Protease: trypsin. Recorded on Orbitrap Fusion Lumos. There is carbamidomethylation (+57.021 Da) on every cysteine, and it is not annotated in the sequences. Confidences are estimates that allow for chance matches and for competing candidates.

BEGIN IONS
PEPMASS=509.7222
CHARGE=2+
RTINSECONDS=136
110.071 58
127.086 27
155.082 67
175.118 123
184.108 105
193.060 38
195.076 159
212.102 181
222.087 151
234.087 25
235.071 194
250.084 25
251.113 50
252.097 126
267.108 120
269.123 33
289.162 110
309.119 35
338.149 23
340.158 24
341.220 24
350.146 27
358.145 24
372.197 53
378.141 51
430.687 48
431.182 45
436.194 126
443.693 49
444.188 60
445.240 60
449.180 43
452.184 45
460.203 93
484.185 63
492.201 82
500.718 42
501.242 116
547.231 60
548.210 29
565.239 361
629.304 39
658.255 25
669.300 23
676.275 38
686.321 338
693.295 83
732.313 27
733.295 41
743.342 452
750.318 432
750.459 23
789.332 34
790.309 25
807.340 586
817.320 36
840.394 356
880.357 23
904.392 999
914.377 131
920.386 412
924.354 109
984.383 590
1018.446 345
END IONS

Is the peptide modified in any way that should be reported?
Yes, report oxidation on M7.

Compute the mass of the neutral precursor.
Subtract 1.00728 from the m/z and multiply the result by 2: 1017.430 Da.

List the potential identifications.
- NPGGQEM[+15.9949]NR (0.99)

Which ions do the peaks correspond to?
[(904.392, "y8"), (807.340, "y7"), (743.342, "y7-CH4SO"), (750.318, "y6"), (565.239, "y4"), (840.394, "y8-CH4SO"), (686.321, "y6-CH4SO"), (212.102, "b2"), (195.076, "b2-NH3"), (252.097, "b3-NH3"), (436.194, "y3"), (175.118, "y1"), (501.242, "y4-CH4SO"), (289.162, "y2"), (184.108, "a2"), (693.295, "y5"), (155.082, "internal PG"), (444.188, "y8-NH3++"), (547.231, "y4-H2O"), (372.197, "y3-CH4SO"), (251.113, "b3-H2O"), (443.693, "y8-H2O++"), (500.718, "prec-H2O++"), (733.295, "y6-NH3"), (676.275, "y5-NH3"), (309.119, "b4-NH3"), (789.332, "y7-H2O"), (269.123, "b3"), (548.210, "y4-NH3"), (732.313, "y6-H2O"), (127.086, "internal PG-CO"), (790.309, "y7-NH3"), (340.158, "internal PGGQ"), (338.149, "y5-H2O++")]

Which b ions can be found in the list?
b2 and b3.